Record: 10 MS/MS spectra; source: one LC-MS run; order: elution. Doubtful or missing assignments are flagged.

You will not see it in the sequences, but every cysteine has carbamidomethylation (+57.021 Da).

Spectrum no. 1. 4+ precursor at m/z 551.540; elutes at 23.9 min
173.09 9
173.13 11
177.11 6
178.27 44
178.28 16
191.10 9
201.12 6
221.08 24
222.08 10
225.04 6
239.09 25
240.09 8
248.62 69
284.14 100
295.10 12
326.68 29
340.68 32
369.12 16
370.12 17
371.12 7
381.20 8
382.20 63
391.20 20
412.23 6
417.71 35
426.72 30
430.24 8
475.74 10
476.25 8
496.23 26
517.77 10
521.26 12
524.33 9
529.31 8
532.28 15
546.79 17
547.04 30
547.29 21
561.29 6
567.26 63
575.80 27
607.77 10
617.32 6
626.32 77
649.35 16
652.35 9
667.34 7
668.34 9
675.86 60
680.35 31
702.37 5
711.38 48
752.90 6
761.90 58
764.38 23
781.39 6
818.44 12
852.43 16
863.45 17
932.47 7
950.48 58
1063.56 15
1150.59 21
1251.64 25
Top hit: not identified

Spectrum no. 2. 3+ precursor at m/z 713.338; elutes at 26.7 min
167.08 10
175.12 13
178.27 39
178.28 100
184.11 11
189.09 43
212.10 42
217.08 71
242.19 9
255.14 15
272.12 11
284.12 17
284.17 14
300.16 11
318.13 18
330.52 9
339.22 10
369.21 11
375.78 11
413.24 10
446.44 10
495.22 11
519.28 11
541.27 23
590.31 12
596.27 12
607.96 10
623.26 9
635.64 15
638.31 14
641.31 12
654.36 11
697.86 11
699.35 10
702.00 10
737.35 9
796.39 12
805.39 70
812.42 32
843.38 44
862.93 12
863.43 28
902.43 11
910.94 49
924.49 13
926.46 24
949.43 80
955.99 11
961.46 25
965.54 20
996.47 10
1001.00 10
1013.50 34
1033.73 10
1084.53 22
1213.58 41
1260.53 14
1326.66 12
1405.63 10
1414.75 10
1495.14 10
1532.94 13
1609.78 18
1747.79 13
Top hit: SETPNPDAIEASNGTIQEHK
Certainty: very high
PTMs: none
Formula: C88H140N26O36
Explained intensity: 49%
Peptide ends: one end was not made by the enzyme
Assignments:
- 284.17: y(2)
- 541.27: y(4)
- 654.36: y(5)
- 812.42: y(7)
- 926.46: y(8)
- 1013.50: y(9)
- 1084.53: y(10)
- 1213.58: y(11)
- 1326.66: y(12)
- 699.35: y(13)^2
- 1609.78: y(15)
- 805.39: y(15)^2
- 910.94: y(17)^2
- 961.46: y(18)^2
- 641.31: y(18)^3
- 217.08: b(2)
- 318.13: b(3)
- 796.39: y(15)-18^2
- 902.43: y(17)-17^2
- 189.09: a(2)
- 184.11: internal PN-28
- 212.10: internal PN
- 284.12: internal PDA
- 300.16: internal DAI
- 495.22: internal PNPDA

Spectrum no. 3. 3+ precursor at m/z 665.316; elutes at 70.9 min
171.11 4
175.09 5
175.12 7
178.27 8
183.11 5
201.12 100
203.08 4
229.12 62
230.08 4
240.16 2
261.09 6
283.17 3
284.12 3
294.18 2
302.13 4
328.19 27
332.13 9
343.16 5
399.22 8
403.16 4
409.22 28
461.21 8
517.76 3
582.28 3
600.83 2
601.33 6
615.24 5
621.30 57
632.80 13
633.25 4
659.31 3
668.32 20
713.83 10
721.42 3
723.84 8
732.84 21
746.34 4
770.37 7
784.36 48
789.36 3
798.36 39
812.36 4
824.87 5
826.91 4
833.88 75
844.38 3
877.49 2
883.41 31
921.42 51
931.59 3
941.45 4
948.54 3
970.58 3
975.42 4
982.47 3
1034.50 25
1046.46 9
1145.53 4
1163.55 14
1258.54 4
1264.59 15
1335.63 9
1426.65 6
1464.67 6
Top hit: DLVAMEATELHYPDYAR
Certainty: very high
PTMs: none
Formula: C88H132N22O29S
Explained intensity: 86%
Peptide ends: one end was not made by the enzyme
Assignments:
- 175.12: y(1)
- 409.22: y(3)
- 621.30: y(5)
- 784.36: y(6)
- 921.42: y(7)
- 461.21: y(7)^2
- 1034.50: y(8)
- 517.76: y(8)^2
- 1163.55: y(9)
- 582.28: y(9)^2
- 1264.59: y(10)
- 632.80: y(10)^2
- 1335.63: y(11)
- 668.32: y(11)^2
- 1464.67: y(12)
- 732.84: y(12)^2
- 798.36: y(13)^2
- 833.88: y(14)^2
- 883.41: y(15)^2
- 229.12: b(2)
- 328.19: b(3)
- 399.22: b(4)
- 659.31: b(6)
- 1145.53: y(9)-18
- 723.84: y(12)-18^2
- 789.36: y(13)-18^2
- 824.87: y(14)-18^2
- 201.12: a(2)
- 171.11: internal VA
- 175.09: internal AM-28
- 203.08: internal AM
- 261.09: internal ME
- 284.12: internal EAT-18
- 302.13: internal EAT
- 332.13: internal AME
- 403.16: internal AMEA

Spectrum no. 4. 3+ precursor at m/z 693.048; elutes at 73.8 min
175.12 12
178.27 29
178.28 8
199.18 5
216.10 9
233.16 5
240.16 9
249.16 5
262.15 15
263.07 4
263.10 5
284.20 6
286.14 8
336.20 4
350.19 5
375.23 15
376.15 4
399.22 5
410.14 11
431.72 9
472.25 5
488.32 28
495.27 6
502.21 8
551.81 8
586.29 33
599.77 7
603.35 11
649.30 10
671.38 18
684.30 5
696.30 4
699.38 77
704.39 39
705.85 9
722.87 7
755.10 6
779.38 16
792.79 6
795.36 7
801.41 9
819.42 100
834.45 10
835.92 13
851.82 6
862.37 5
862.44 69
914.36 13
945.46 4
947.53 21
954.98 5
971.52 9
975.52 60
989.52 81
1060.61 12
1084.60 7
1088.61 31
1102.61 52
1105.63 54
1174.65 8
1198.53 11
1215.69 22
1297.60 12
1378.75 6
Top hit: RSVENIYLLK(ac)DTDILSR
Certainty: high
PTMs: acetylation on K10
Formula: C91H153N25O30
Explained intensity: 72%
Assignments:
- 175.12: y(1)
- 262.15: y(2)
- 375.23: y(3)
- 488.32: y(4)
- 603.35: y(5)
- 704.39: y(6)
- 819.42: y(7)
- 989.52: y(8)
- 495.27: y(8)^2
- 1102.61: y(9)
- 551.81: y(9)^2
- 1215.69: y(10)
- 1378.75: y(11)
- 472.25: b(4)
- 586.29: b(5)
- 699.38: b(6)
- 350.19: b(6)^2
- 862.44: b(7)
- 431.72: b(7)^2
- 975.52: b(8)
- 1088.61: b(9)
- 801.41: y(7)-18
- 971.52: y(8)-18
- 1084.60: y(9)-18
- 671.38: a(6)
- 834.45: a(7)
- 947.53: a(8)
- 1060.61: a(9)
- 284.20: internal LK(ac)
- 286.14: internal K(ac)D
- 399.22: internal LK(ac)D
- 502.21: internal K(ac)DTD

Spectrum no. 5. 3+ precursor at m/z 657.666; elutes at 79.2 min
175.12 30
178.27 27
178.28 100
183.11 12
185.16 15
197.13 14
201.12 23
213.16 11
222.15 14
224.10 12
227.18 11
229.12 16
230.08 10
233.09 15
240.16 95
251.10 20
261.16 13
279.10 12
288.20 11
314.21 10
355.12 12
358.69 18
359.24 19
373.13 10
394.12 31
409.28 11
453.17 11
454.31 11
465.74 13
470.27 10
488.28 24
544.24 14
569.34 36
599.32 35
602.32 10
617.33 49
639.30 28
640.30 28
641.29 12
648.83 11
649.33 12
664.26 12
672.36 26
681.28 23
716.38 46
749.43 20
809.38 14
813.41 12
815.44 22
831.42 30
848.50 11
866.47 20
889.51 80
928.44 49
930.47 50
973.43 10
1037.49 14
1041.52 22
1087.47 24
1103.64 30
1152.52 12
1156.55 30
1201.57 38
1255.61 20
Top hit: LRLADM(ox)VDID(-h2o)DVEEALR
Certainty: low
Competing matches: LRLADM(ox)VDIDD(-h2o)VEEALR [very low]
Assignments for the leading candidate:
- 175.12: y(1)
- 288.20: y(2)
- 359.24: y(3)
- 488.28: y(4)
- 617.33: y(5)
- 831.42: y(7)
- 928.44: y(8)
- 1041.52: y(9)
- 1156.55: y(10)
- 454.31: b(4)
- 569.34: b(5)
- 716.38: b(6)
- 358.69: b(6)^2
- 815.44: b(7)
- 930.47: b(8)
- 465.74: b(8)^2
- 1255.61: b(11)
- 470.27: y(4)-18
- 599.32: y(5)-18
- 813.41: y(7)-18
- 866.47: b(8)-64

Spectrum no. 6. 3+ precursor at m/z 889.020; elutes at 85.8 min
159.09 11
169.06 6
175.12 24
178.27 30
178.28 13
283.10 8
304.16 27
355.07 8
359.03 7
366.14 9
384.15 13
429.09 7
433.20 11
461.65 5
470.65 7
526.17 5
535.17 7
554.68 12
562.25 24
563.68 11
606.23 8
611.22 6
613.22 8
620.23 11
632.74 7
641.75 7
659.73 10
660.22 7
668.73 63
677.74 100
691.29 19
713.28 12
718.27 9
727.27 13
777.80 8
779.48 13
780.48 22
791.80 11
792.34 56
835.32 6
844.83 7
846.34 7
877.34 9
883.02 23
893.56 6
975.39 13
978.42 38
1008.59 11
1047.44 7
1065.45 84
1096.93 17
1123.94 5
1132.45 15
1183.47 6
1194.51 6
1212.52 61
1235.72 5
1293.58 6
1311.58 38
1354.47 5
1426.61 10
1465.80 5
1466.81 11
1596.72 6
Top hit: EGNTANEGEEGLDVFSWTEEEER with a calcium ion in place of two protons (+37.947 Da); the site is not settled
Certainty: high
Assignments:
- 175.12: y(1)
- 304.16: y(2)
- 433.20: y(3)
- 562.25: y(4)
- 691.29: y(5)
- 792.34: y(6)
- 978.42: y(7)
- 1065.45: y(8)
- 1212.52: y(9)
- 1311.58: y(10)
- 1426.61: y(11)
- 1596.72: y(13)
- 1096.93: y(18)^2
- 1132.45: y(19)^2
- 1354.47: b(13)
- 1047.44: y(8)-18
- 1194.51: y(9)-18
- 1293.58: y(10)-18
- 1123.94: y(19)-17^2
- 169.06: b(2)-18
- 283.10: b(3)-18
- 384.15: b(4)-18
- 883.02: prec-18^3
- 159.09: immonium W

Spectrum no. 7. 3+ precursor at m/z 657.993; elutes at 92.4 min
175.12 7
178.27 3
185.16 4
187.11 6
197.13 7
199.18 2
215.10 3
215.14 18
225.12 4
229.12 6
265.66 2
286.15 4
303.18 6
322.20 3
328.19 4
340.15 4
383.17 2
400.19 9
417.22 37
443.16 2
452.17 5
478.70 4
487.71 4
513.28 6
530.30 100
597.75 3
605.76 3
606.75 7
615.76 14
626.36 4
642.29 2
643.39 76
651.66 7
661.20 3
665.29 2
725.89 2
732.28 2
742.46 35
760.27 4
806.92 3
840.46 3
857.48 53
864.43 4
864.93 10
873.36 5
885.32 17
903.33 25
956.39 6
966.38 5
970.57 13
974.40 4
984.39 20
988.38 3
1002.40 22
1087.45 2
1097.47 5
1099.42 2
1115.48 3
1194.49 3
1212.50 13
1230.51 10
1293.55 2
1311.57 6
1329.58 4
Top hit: EIDYKDDVLDVILNQR with an aluminium ion in place of three protons (+23.958 Da); the site is not settled
Certainty: high
Assignments:
- 175.12: y(1)
- 303.18: y(2)
- 417.22: y(3)
- 530.30: y(4)
- 265.66: y(4)^2
- 643.39: y(5)
- 322.20: y(5)^2
- 742.46: y(6)
- 857.48: y(7)
- 970.57: y(8)
- 903.33: b(7)
- 452.17: b(7)^2
- 1002.40: b(8)
- 1115.48: b(9)
- 1230.51: b(10)
- 615.76: b(10)^2
- 1329.58: b(11)
- 665.29: b(11)^2
- 286.15: y(2)-17
- 400.19: y(3)-17
- 513.28: y(4)-17
- 626.36: y(5)-17
- 840.46: y(7)-17
- 225.12: b(2)-18
- 340.15: b(3)-18
- 885.32: b(7)-18
- 443.16: b(7)-18^2
- 984.39: b(8)-18
- 1097.47: b(9)-18
- 1212.50: b(10)-18
- 606.75: b(10)-18^2
- 1311.57: b(11)-18
- 215.14: a(2)
- 974.40: a(8)
- 187.11: internal DV-28
- 215.10: internal DV
- 229.12: internal ID
- 328.19: internal DVL

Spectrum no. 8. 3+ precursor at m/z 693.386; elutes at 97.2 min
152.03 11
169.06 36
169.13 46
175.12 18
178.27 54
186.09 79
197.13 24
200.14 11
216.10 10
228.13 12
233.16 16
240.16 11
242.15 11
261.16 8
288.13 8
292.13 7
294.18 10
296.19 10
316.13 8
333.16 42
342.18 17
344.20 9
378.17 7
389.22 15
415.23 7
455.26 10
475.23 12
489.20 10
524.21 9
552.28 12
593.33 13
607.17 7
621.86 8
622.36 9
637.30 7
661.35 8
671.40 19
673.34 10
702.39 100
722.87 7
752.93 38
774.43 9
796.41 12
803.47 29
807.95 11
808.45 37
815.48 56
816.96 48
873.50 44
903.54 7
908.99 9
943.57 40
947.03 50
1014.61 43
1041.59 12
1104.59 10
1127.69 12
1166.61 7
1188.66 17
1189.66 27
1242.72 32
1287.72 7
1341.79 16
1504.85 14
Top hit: GQFIQYVDLAKLPLW(diox)VR
Certainty: high
PTMs: dioxidation on W15
Formula: C99H152N24O25
Explained intensity: 65%
Assignments:
- 175.12: y(1)
- 702.39: y(5)
- 815.48: y(6)
- 943.57: y(7)
- 1014.61: y(8)
- 1127.69: y(9)
- 1242.72: y(10)
- 621.86: y(10)^2
- 1341.79: y(11)
- 671.40: y(11)^2
- 1504.85: y(12)
- 752.93: y(12)^2
- 816.96: y(13)^2
- 873.50: y(14)^2
- 947.03: y(15)^2
- 186.09: b(2)
- 333.16: b(3)
- 475.23: y(3)-17
- 807.95: y(13)-18^2
- 808.45: y(13)-17^2
- 169.06: b(2)-17
- 316.13: b(3)-17
- 200.14: internal AK
- 233.16: internal FI-28
- 242.15: internal IQ
- 261.16: internal FI
- 292.13: internal QY
- 378.17: internal YVD
- 389.22: internal QFI
- 552.28: internal FIQY
- 622.36: y(10)^2 iso1

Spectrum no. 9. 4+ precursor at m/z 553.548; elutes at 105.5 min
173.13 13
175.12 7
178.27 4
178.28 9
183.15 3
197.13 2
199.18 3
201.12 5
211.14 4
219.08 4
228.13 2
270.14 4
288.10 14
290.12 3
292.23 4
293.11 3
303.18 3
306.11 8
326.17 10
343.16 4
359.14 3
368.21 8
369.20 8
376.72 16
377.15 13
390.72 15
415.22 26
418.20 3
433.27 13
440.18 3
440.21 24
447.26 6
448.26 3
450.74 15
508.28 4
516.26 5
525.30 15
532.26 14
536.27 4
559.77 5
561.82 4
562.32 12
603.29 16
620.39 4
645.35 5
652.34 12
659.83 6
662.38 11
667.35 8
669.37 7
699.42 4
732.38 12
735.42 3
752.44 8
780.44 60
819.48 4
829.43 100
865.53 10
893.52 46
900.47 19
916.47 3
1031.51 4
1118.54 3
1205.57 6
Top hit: DRGIID(-h2o)KIISSMAPSIYGHR
Certainty: low
Competing matches: D(-h2o)RGIIDKIISSMAPSIYGHR [low]
Assignments for the leading candidate:
- 175.12: y(1)
- 369.20: y(3)
- 532.26: y(4)
- 645.35: y(5)
- 732.38: y(6)
- 829.43: y(7)
- 415.22: y(7)^2
- 900.47: y(8)
- 450.74: y(8)^2
- 1031.51: y(9)
- 516.26: y(9)^2
- 1118.54: y(10)
- 559.77: y(10)^2
- 1205.57: y(11)
- 603.29: y(11)^2
- 659.83: y(12)^2
- 652.34: b(6)
- 780.44: b(7)
- 390.72: b(7)^2
- 893.52: b(8)
- 447.26: b(8)^2
- 752.44: a(7)
- 865.53: a(8)
- 173.13: internal IS-28
- 201.12: internal IS
- 219.08: internal SM
- 288.10: internal SSM-18
- 290.12: internal SMA
- 306.11: internal SSM
- 377.15: internal SSMA

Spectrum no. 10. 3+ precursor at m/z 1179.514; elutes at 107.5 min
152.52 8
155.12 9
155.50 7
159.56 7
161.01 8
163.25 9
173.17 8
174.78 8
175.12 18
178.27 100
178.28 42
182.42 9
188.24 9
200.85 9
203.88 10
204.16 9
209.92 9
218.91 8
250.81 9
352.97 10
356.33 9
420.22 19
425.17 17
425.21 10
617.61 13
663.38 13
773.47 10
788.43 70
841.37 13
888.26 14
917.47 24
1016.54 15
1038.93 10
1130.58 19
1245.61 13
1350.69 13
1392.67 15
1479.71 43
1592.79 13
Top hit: LPNVS(ph)S(ph)AGQDDEQQQSVISFDNVEPGTISTGR isolated at M+1
Certainty: very low
Competing matches: LPNVS(ph)SAGQDDEQQQS(ph)VISFDNVEPGTISTGR isolated at M+1 [very low]; LPNVSS(ph)AGQDDEQQQS(ph)VISFDNVEPGTISTGR isolated at M+1 [very low]
Assignments for the leading candidate:
- 175.12: y(1)
- 420.22: y(4)
- 788.43: y(8)
- 917.47: y(9)
- 1016.54: y(10)
- 1130.58: y(11)
- 1245.61: y(12)
- 1392.67: y(13)
- 1479.71: y(14)
- 1592.79: y(15)

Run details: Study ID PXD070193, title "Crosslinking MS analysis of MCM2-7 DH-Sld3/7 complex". Taxonomy: Saccharomyces cerevisiae. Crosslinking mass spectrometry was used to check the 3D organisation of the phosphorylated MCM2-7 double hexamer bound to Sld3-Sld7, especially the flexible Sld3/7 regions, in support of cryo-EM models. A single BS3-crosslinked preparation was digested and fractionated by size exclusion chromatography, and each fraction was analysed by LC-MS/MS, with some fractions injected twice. Sample details: run type: fraction series; material: purified MCM2-7 double hexamer-Sld3/Sld7 protein complex; treatment: BS3 crosslinking; dose: 5 mM BS3; extract: tryptic peptides, size exclusion enriched crosslinked peptides; fraction: SEC fraction 9. The protease used was trypsin. Instrument used: Orbitrap Fusion Lumos.